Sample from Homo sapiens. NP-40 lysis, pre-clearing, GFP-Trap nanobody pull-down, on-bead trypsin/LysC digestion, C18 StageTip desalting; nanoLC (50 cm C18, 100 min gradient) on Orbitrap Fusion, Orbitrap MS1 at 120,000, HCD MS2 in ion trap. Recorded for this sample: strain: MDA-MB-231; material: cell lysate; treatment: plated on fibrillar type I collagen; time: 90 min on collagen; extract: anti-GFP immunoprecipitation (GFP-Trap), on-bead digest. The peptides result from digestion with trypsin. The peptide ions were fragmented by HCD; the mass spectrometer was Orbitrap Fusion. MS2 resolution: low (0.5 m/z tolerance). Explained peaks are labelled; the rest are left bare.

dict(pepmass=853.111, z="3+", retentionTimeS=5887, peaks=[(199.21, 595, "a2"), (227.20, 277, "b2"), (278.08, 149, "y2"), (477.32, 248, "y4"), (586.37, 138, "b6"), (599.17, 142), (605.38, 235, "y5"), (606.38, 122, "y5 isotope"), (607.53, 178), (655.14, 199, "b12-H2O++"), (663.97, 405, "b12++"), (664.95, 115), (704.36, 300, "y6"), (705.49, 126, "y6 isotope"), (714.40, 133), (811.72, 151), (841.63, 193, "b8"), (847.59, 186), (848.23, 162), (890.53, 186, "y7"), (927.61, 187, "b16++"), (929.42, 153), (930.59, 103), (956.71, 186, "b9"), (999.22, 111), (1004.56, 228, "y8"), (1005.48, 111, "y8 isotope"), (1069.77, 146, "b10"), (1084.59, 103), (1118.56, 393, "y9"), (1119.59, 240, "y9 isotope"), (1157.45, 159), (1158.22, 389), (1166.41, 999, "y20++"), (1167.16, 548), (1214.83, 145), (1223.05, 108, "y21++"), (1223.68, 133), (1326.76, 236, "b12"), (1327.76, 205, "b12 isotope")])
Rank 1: ILTGNSRVDLQEINNWVQAQMK
ID confidence: near certain
Alternatives: none in contention
PTMs: none
Molecular formula: C110H181N33O35S
Theoretical neutral mass: 2556.3119 Da
Matched intensity: 68%
Bond coverage: 14 of 21
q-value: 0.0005
Protein: Pigment epithelium-derived factor (SERPINF1, Q95121)
Location: 166-187
Protein's organism: Bos taurus
Precursor neutral mass: 2556.311 Da
Stretches of unproven order: T3-S6, R7-V8, Q11-E12, A19-Q20, M21-K22